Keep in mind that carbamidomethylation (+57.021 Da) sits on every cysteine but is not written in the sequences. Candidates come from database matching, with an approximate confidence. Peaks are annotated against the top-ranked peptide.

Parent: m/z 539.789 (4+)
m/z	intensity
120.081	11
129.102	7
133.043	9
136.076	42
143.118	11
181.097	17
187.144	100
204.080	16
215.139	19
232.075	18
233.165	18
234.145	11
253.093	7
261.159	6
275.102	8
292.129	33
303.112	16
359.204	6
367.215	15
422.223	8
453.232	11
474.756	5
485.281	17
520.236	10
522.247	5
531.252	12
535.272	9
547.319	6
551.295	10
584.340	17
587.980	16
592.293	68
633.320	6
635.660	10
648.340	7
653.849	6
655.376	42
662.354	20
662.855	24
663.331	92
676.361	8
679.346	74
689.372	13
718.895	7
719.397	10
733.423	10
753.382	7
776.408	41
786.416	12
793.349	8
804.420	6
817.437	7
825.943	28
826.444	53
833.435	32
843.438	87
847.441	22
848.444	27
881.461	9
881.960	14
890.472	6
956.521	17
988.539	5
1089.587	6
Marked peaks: 187.144 -> a2, 826.444 -> y15++ M+1, 136.076 -> Y immonium, 776.408 -> y14++, 833.435 -> b7, 825.943 -> y15++, 662.855 -> y12++ M+1, 662.354 -> y12++, 215.139 -> b2, 881.960 -> y16-NH3++ M+1, 786.416 -> y7-H2O, 719.397 -> y13++ M+1, 881.461 -> y16-NH3++, 676.361 -> y6, 817.437 -> y15-NH3++, 129.102 -> y1-H2O, 718.895 -> y13++, 547.319 -> y5, 1089.587 -> y10, 804.420 -> y7, 988.539 -> y9
Peptide: TIYQVDLPHTAIQEASNKK, 99%
PTMs: none; Calculated monoisotopic mass: 2155.1273 Da; Explained intensity: 36%; Bonds covered: 10 of 18; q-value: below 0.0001; Protein match: Pleckstrin homology domain-containing family M member 2 (PLEKHM2, Q8IWE5); Location: 971-989; Species: Homo sapiens; Measured neutral mass: 2155.127 Da; Order not shown by the fragments: T1-I2, Y3-Q4, P8-H9, A11-I12, A15-K19

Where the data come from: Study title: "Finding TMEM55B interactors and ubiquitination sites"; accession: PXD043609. Organism(s): Homo sapiens. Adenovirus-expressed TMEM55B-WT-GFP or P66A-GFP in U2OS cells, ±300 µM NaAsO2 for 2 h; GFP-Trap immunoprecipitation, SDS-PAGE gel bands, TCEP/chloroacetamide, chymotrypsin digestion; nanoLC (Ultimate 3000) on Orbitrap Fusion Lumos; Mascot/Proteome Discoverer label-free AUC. Sample details: strain: U2OS; material: cells; genotype: overexpression of TMEM55B-GFP; extract: GFP immunoprecipitation, gel bands. The spectra come from Orbitrap Fusion Lumos, and fragmentation was by HCD.